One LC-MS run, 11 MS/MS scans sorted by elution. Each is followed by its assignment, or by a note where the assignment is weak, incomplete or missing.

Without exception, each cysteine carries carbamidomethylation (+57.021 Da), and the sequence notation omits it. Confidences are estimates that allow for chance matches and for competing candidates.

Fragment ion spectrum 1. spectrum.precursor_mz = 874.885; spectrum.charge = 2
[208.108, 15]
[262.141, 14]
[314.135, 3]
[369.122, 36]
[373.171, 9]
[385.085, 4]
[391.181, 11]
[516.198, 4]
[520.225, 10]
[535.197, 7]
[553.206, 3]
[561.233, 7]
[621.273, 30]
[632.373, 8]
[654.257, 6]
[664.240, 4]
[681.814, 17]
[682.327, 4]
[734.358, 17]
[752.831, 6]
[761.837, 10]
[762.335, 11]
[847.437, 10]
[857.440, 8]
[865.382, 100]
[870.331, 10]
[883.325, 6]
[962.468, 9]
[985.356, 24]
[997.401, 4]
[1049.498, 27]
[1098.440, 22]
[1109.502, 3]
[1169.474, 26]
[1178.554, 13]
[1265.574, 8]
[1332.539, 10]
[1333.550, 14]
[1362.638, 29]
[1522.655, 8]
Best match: QPCPSESDIITEEDK selected as M+1
Confidence in the match: high, 90%
Elemental formula: C71H114N18O31S | Order taken from the database: Q1-P2, D14-K15
Explained peaks: 208.11: b2-H2O | 262.14: y2 | 314.14: int. PSE | 369.12: b3-NH3 | 373.17: y3-H2O | 391.18: y3 | 516.20: int. PSESD | 520.23: y4 | 553.21: b5-NH3 | 621.27: y5 | 681.81: y12^2 | 734.36: y6 | 752.83: y13-H2O^2 | 761.84: y13^2 | 762.34: y13^2 M+1 | 847.44: y7 | 865.38: precursor-H2O^2 | 883.33: b8-H2O | 962.47: y8 | 997.40: b9-NH3 | 1049.50: y9 | 1109.50: b10-H2O | 1178.55: y10 | 1265.57: y11 | 1362.64: y12 | 1522.66: y13

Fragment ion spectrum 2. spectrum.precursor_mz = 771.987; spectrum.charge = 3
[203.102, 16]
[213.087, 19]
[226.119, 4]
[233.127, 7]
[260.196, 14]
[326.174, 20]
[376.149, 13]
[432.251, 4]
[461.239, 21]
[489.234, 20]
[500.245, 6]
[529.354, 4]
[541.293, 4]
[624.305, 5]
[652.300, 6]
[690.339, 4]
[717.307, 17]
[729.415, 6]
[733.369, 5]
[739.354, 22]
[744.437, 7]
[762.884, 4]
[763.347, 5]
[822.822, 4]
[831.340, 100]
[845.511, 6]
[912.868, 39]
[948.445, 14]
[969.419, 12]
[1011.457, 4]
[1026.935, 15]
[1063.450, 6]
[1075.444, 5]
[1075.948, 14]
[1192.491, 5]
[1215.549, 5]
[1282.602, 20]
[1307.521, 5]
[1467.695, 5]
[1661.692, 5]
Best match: YPDLYPQEDEDEEEEREK selected as M+1
Confidence in the match: high, 90%
Elemental formula: C98H141N23O42 | Order taken from the database: P6-E8, R16-K18
Explained peaks: 213.09: int. PD | 226.12: int. PQ | 233.13: a2 | 376.15: b3 | 432.25: y3 | 461.24: a4 | 489.23: b4 | 624.31: a5 | 652.30: b5 | 690.34: y5 | 717.31: y17^3 | 822.82: y13-NH3^2 | 831.34: y13^2 | 912.87: y14^2 | 948.45: y7 | 969.42: y15^2 | 1026.94: y16^2 | 1063.45: y8 | 1075.44: y17^2 | 1075.95: y17^2 M+1 | 1192.49: y9 | 1307.52: y10 | 1661.69: y13

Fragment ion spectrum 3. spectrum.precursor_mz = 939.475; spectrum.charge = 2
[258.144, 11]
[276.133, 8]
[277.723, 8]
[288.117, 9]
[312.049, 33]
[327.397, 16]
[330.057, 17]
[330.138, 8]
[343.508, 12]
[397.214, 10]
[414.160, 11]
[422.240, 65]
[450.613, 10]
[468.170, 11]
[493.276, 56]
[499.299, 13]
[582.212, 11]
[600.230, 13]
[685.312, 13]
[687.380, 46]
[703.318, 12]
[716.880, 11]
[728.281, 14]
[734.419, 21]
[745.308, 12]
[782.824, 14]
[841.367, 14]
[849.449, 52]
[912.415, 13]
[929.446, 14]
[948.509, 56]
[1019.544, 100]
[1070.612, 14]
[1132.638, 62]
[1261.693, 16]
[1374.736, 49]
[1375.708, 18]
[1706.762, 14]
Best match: TGESQNQLAVDQIAFQK selected as M+1
Confidence in the match: high, 90%
Elemental formula: C80H129N23O29 | Order taken from the database: T1-E3, S4-Q5, N6-Q7, Q12-I13, F15-K17
Explained peaks: 258.14: y2-NH3 | 276.13: int. FQ | 288.12: b3 | 330.14: int. SQN | 422.24: y3 | 493.28: y4 | 600.23: b6-NH3 | 728.28: b7-NH3 | 734.42: y6 | 745.31: b7 | 841.37: b8-NH3 | 849.45: y7 | 912.42: b9-NH3 | 929.45: b9 | 948.51: y8 | 1019.54: y9 | 1132.64: y10 | 1374.74: y12

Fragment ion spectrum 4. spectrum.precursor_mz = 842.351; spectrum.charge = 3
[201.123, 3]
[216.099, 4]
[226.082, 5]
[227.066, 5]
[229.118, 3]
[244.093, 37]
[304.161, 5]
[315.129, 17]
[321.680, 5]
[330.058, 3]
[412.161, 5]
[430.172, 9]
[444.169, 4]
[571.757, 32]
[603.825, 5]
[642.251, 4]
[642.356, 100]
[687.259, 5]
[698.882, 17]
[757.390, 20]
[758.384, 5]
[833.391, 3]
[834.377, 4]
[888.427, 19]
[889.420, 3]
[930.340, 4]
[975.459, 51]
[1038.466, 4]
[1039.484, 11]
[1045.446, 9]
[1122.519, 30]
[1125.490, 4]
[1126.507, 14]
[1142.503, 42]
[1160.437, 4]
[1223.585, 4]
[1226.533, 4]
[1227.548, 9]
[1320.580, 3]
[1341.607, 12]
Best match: DQAENEDGAQEN[+0.9840]TFSMDPQLER
Confidence in the match: low, 45%
Other possibilities: DQAENEDGAQ[+0.9840]ENTFSMDPQLER [very low, 35%]; DQAENEDGAQENTFSMDPQLER selected as M+1 [very low, 20%]
Explained peaks for the first candidate: 216.10: a2 | 226.08: b2-H2O | 227.07: b2-NH3 | 244.09: b2 | 304.16: y2 | 315.13: b3 | 321.68: y5^2 | 444.17: b4 | 642.36: y5 | 687.26: b6 | 757.39: y6 | 888.43: y7 | 930.34: b9 | 975.46: y8 | 1122.52: y9 | 1223.59: y10 | 1320.58: y11-H2O

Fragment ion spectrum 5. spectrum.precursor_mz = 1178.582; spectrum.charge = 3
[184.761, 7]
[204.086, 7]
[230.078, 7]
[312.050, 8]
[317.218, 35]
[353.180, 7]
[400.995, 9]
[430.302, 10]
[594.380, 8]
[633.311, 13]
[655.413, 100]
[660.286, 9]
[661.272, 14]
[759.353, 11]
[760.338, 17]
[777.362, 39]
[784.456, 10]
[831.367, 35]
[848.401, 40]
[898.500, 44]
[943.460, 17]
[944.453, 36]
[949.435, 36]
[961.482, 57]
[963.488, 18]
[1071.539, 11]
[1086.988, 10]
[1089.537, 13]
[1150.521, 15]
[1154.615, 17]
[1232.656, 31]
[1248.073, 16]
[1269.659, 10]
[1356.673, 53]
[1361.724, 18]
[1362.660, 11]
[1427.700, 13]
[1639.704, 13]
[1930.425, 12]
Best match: KPPVPLDWAEVQSQGEETNASDQQNEPQLGLK selected as M+1
Confidence in the match: low, 45%
Other possibilities: KPPVPLDWAEVQ[+0.9840]SQGEETNASDQQNEPQLGLK [very low, 35%]
Explained peaks for the first candidate: 317.22: y3 | 430.30: y4 | 655.41: y6 | 784.46: y7 | 898.50: y8 | 1154.62: y10 | 1232.66: b11 | 1356.67: y12 | 1427.70: y13

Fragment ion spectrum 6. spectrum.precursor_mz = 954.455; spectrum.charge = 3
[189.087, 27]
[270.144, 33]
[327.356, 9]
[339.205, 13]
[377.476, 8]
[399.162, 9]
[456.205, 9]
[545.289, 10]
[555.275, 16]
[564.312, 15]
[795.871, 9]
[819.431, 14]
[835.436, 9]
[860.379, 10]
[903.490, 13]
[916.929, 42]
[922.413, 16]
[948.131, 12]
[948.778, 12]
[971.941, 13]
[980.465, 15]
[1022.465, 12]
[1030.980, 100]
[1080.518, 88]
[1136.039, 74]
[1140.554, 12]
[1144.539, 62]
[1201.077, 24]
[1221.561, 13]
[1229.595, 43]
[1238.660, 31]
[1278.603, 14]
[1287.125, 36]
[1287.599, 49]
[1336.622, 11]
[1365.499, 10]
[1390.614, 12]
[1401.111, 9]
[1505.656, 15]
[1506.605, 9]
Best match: STVDGLQVTQLNVDHTTENEDELFR selected as M+1
Confidence in the match: high, 90%
Elemental formula: C120H190N34O47 | Order taken from the database: S1-T2, Q10-V13, H15-E18, N19-D21, E22-R25
Explained peaks: 189.09: b2 | 270.14: b3-H2O | 555.28: b6-H2O | 564.31: y4 | 922.41: y7 | 948.13: precursor-H2O^3 | 971.94: y16-NH3^2 | 980.47: y16^2 | 1022.47: y17-NH3^2 | 1030.98: y17^2 | 1080.52: y18^2 | 1136.04: y19-NH3^2 | 1144.54: y19^2 | 1201.08: y20^2 | 1229.60: y21^2 | 1238.66: b12-H2O | 1278.60: y22-NH3^2 | 1287.13: y22^2 | 1336.62: y23^2 | 1390.61: y11 | 1505.66: y12

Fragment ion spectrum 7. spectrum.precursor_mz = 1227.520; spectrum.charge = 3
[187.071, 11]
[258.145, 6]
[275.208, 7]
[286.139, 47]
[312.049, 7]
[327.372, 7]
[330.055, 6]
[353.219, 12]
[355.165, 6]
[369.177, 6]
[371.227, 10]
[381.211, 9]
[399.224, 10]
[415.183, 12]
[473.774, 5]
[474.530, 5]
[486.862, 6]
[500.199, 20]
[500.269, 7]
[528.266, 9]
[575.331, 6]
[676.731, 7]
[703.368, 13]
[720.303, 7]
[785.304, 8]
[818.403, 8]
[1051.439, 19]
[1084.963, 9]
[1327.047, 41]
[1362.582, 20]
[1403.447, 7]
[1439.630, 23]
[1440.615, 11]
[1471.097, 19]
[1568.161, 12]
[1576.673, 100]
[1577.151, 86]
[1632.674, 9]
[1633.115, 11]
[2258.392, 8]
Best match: EGVIEPDTDAPQEMGDENAEITEEMMDQANDKK selected as M+1
Confidence in the match: moderate, 80%
Other possibilities: EGVIEPDTDAPQEMGDEN[+0.9840]AEITEEMMDQANDKK [very low, 5%]
Explained peaks for the first candidate: 187.07: b2 | 258.15: a3 | 275.21: y2 | 286.14: b3 | 371.23: a4 | 381.21: b4-H2O | 399.22: b4 | 500.20: int. PDTDA | 500.27: a5 | 528.27: b5 | 703.37: y6 | 720.30: y12^2 | 818.40: y7 | 1327.05: y23^2 | 1362.58: y24^2 | 1439.63: y12 | 1568.16: y28-NH3^2 | 1576.67: y28^2 | 1632.67: y29-NH3^2

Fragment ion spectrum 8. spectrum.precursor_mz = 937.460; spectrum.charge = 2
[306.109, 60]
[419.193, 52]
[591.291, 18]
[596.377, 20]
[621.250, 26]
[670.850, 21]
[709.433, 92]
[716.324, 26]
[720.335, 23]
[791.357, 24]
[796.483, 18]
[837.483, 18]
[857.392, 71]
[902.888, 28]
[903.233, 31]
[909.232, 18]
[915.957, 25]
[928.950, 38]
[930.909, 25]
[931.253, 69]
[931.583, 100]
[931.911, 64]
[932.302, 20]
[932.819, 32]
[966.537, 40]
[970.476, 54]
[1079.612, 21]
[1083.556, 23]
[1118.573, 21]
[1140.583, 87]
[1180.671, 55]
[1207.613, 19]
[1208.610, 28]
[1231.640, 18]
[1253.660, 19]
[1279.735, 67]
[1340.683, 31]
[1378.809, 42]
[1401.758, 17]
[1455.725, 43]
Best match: [+43.0058]-DFIDSLGLLHEQNMAK
Confidence in the match: very high, 99%
Elemental formula: C81H128N22O27S | Order taken from the database: D1-F2, Q12-K16
Explained peaks: 306.11: b2 | 419.19: b3 | 591.29: y5 | 621.25: b5 | 670.85: y12^2 | 716.32: b6-H2O | 720.34: y6 | 791.36: b7 | 857.39: y7 | 928.95: precursor-NH3^2 | 970.48: y8 | 1083.56: y9 | 1140.58: y10 | 1253.66: y11 | 1340.68: y12 | 1455.73: y13

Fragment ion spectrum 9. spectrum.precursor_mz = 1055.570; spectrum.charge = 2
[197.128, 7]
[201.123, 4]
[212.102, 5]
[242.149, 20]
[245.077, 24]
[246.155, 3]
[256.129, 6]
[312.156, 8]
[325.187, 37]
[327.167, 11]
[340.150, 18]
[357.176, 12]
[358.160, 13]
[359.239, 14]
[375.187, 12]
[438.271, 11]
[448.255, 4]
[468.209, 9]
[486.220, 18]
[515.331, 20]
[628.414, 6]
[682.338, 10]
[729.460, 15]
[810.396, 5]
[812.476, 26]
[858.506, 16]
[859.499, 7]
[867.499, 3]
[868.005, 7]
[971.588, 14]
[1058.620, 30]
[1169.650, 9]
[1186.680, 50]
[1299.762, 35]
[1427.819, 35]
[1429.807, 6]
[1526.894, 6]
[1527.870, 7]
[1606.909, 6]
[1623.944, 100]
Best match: EDLQPVQIQSLETLGVLAR selected as M+1
Confidence in the match: high, 90%
Elemental formula: C92H157N25O31 | Order taken from the database: E1-D2, G15-V16, A18-R19
Explained peaks: 197.13: int. PV | 201.12: int. SL | 242.15: int. LQ | 245.08: b2 | 246.16: y2 | 325.19: int. QPV | 340.15: b3-H2O | 357.18: int. DLQ | 358.16: b3 | 359.24: y3 | 438.27: int. LQPV | 468.21: b4-H2O | 486.22: b4 | 515.33: y5 | 628.41: y6 | 682.34: b6 | 729.46: y7 | 810.40: b7 | 812.48: y15^2 | 858.51: y8 | 867.50: y16-H2O^2 | 868.01: y16-H2O^2 M+1 | 971.59: y9 | 1058.62: y10 | 1169.65: y11-NH3 | 1186.68: y11 | 1299.76: y12 | 1427.82: y13 | 1526.89: y14 | 1606.91: y15-NH3 | 1623.94: y15

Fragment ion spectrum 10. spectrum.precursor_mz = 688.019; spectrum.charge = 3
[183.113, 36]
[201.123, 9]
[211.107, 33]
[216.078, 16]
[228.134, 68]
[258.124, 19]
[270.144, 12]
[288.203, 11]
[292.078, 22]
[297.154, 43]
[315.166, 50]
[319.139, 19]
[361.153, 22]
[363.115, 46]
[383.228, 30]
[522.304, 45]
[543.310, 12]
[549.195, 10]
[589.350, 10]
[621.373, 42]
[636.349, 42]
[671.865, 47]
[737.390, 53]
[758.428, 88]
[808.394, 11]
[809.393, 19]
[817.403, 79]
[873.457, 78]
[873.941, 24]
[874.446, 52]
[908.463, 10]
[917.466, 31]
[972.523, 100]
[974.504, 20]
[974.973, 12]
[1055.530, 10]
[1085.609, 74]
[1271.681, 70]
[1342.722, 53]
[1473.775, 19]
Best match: LNSLCMAWLVDHVYAIR selected as M+1
Confidence in the match: high, 90%
Elemental formula: C93H145N25O24S2 | Order taken from the database: L1-N2, Y14-A15, I16-R17
Explained peaks: 183.11: int. SL-H2O | 201.12: int. SL | 211.11: b2-NH3 | 228.13: b2 | 258.12: int. AW | 288.20: y2 | 292.08: int. CM | 297.15: b3-H2O | 315.17: b3 | 361.15: int. SLC | 363.12: int. CMA | 522.30: y4 | 543.31: y9^2 | 549.20: int. CMAW | 621.37: y5 | 636.35: y10^2 | 671.87: y11^2 | 737.39: y12^2 | 758.43: y6 | 808.39: y13-H2O^2 | 817.40: y13^2 | 873.46: y7 | 873.94: y14^2 | 874.45: y14^2 M+1 | 908.46: y15-H2O^2 | 917.47: y15^2 | 972.52: y8 | 1085.61: y9 | 1271.68: y10 | 1342.72: y11 | 1473.78: y12

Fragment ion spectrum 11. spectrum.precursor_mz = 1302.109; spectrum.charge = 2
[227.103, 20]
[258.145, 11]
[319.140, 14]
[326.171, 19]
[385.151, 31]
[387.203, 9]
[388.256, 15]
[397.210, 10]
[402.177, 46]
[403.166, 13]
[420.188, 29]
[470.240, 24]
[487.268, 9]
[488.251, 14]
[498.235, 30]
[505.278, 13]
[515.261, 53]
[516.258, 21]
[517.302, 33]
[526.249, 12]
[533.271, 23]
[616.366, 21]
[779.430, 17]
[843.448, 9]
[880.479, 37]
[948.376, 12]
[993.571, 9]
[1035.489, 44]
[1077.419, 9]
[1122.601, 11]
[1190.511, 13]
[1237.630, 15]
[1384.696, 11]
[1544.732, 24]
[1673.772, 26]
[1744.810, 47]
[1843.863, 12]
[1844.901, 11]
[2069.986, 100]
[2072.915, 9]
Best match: GNFTLPEVAECFDEITYVELQK selected as M+1
Confidence in the match: high, 90%
Elemental formula: C117H176N26O39S | Order taken from the database: G1-F3, P6-E7, L20-K22
Explained peaks: 227.10: int. PE | 258.15: y2-NH3 | 319.14: b3 | 326.17: int. PEV | 388.26: y3 | 397.21: int. PEVA | 402.18: b4-H2O | 403.17: b4-NH3 | 420.19: b4 | 505.28: a5 | 515.26: b5-H2O | 517.30: y4 | 526.25: int. PEVAE | 533.27: b5 | 616.37: y5 | 779.43: y6 | 880.48: y7 | 993.57: y8 | 1035.49: y17^2 | 1122.60: y9 | 1237.63: y10 | 1384.70: y11 | 1544.73: y12 | 1673.77: y13 | 1744.81: y14 | 1843.86: y15 | 2069.99: y17

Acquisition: The sample originates from Homo sapiens. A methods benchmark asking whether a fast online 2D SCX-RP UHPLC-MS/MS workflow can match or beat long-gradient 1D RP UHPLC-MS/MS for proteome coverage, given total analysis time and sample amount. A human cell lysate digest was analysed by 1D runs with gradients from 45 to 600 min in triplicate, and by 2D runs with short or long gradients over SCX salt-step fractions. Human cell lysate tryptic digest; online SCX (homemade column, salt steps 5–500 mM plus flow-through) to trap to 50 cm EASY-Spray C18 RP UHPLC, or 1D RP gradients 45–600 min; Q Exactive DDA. Digestion protease: trypsin. Fragmentation used: HCD.